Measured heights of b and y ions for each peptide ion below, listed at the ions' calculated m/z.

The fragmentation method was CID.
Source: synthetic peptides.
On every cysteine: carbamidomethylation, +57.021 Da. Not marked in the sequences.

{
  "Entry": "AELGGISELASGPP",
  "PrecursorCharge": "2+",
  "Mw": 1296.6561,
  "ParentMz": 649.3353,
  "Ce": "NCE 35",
  "x": [1226.6263,1182.6001,1097.5837,1085.5474,1028.5259,984.4996,941.4938,927.4782,870.4567,757.3727,670.3406,628.3301,541.2980,428.2140,371.1925,357.1768,314.1711,270.1448,213.1234,201.0870],
  "y": [1,17,19,185,164,77,383,32,229,999,83,122,884,160,15,151,24,65,135,13],
  "label": ["y13","b13","y12","b12","b11","y11","b10","y10","y9","y8","y7","b7","y6","y5","b4","y4","b3","y3","y2","b2"]
}

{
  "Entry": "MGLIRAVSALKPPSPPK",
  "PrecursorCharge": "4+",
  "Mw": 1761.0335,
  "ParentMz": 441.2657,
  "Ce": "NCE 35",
  "x": [1021.6041,1012.5972,934.5720,899.5131,863.5349,828.4760,787.4930,750.4509,741.4440,711.4185,674.4090,667.9025,642.3755,622.3559,596.3585,571.3384,560.8398,544.3383,539.3166,525.3311,525.3031,511.3057,506.8022,487.6364,474.6147,467.7896,450.2602,449.9417,445.6041,432.2711,428.2504,415.2374,413.2532,375.7291,374.2290,371.2256,341.2183,341.2062,321.6914,311.6816,302.1533,288.5165,286.1729,263.1552,244.1656,214.6288,189.0692,171.1128,147.1128],
  "y": [1,7,1,3,1,1,1,4,7,5,1,1,5,31,8,6,8,999,7,147,147,118,4,108,5,11,18,18,1,88,6,5,21,5,3,22,17,17,3,61,14,3,15,2,5,1,15,2,1],
  "label": ["y10","b10","y9","b9","y8","b8","y15^2","y7","b7","b14^2","y13^2","b13^2","b6","y6","y12^2","b5","y11^2","y16^3","b16^3","y15^3","y5","y10^2","b10^2","y14^3","b14^3","y9^2","b9^2","y13^3","b13^3","y8^2","y4","b4","b12^3","y7^2","y11^3","b7^2","y3","y10^3","b6^2","y6^2","b3","y8^3","b5^2","y5^2","y2","y4^2","b2","y3^2","y1"]
}

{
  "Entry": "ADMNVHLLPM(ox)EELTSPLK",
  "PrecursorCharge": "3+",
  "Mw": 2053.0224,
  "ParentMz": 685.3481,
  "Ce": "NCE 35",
  "x": [1396.6235,1273.6708,1267.5809,1160.5868,1138.5383,1063.5339,991.9999,934.4865,916.4986,897.9237,894.4502,868.9662,849.3973,811.9448,805.8813,787.4560,781.3661,762.4105,755.3574,698.8154,668.2820,658.4134,637.3391,634.2941,580.7970,569.7728,545.3293,532.2706,531.2231,496.2551,458.7529,447.7287,444.2816,432.1548,394.2316,391.1867,357.2496,318.1118,260.1969,222.6445],
  "y": [1,1,1,31,3,10,6,76,29,14,435,32,17,17,65,28,15,38,49,39,28,77,12,21,999,34,62,13,11,14,3,25,55,3,1,2,18,4,3,1],
  "label": ["b12","y11","b11","y10","b10","y9","y17^2","y16^2","y8","b16^2","b8","y15^2","b15^2","y14^2","b14^2","y7","b7","y13^2","b13^2","b12^2","b6","y6","y11^2","b11^2","y10^2","b10^2","y5","y9^2","b5","b9^2","y8^2","b8^2","y4","b4","y7^2","b7^2","y3","b3","y2","y4^2"]
}

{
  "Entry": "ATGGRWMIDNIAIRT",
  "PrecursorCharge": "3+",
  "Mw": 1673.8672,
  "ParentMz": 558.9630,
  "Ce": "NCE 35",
  "x": [1445.7682,1286.6310,1232.6456,1102.5099,1046.5663,988.4669,915.5258,873.4399,802.4418,802.4223,778.4117,760.3559,751.8984,723.3878,700.3612,694.8770,687.4148,643.8192,629.3154,616.8264,608.3006,573.3719,551.7585,523.7868,494.7371,460.2878,458.2665,443.2361,437.2236,401.7245,389.2507,380.6816,344.2110,315.1613,287.1896,287.1350,276.1666,230.1135,222.1217,195.1290,173.0921],
  "y": [1,2,1,47,4,33,39,49,148,148,999,79,482,52,144,12,105,121,30,314,882,120,40,519,188,987,59,53,78,43,225,19,47,11,16,16,135,22,3,6,27],
  "label": ["y12","b12","y10","b10","y9","b9","y8","b8","y7","y14^2","b14^2","b7","y13^2","y12^2","b13^2","y11^2","y6","b12^2","b6","y10^2","b11^2","y5","b10^2","y9^2","b9^2","y4","y8^2","b5","b8^2","y7^2","y3","b7^2","y6^2","b6^2","y5^2","b4","y2","b3","b5^2","y3^2","b2"]
}

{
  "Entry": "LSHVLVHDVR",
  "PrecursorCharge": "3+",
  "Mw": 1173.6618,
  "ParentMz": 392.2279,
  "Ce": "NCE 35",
  "x": [837.4941,786.4621,738.4257,649.4032,625.3416,550.3348,531.2961,526.2732,500.7823,487.7802,451.2481,437.2507,419.2507,389.2143,369.7165,338.1823,313.1745,274.1874,263.6403,219.1290,201.1234,195.1108,175.1190],
  "y": [29,2,86,74,46,52,406,116,25,999,153,49,339,4,230,68,48,299,275,46,116,13,80],
  "label": ["y7","b7","y6","b6","y5","b5","y9^2","y4","b9^2","y8^2","b8^2","b4","y7^2","y3","y6^2","b3","y5^2","y2","y4^2","b4^2","b2","y3^2","y1"]
}

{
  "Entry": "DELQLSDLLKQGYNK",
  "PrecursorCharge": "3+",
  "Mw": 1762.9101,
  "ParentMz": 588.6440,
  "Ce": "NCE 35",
  "x": [1283.6842,1278.7052,1165.6212,1155.6256,1078.5891,1027.5306,963.5622,914.4465,850.4781,809.4096,801.3625,760.4276,752.3881,737.3940,703.8856,686.3356,670.8564,642.3457,639.8563,609.2991,599.3035,583.3142,578.3164,539.7982,486.2195,482.2847,481.2405,425.7427,424.2191,369.2007,358.1609,305.1532,261.1557,245.0768,241.1239],
  "y": [1,1,1,1,1,7,2,3,6,7,6,999,13,14,612,14,7,10,230,27,26,10,7,29,37,55,14,10,6,16,72,1,4,173,1],
  "label": ["b11","y11","y10","b10","y9","b9","y8","b8","y7","b14^2","b7","y13^2","b13^2","y6","y12^2","b6","b12^2","b11^2","y11^2","y5","b5","y10^2","b10^2","y9^2","b4","y8^2","y4","y7^2","y3","y6^2","b3","y5^2","y2","b2","y4^2"]
}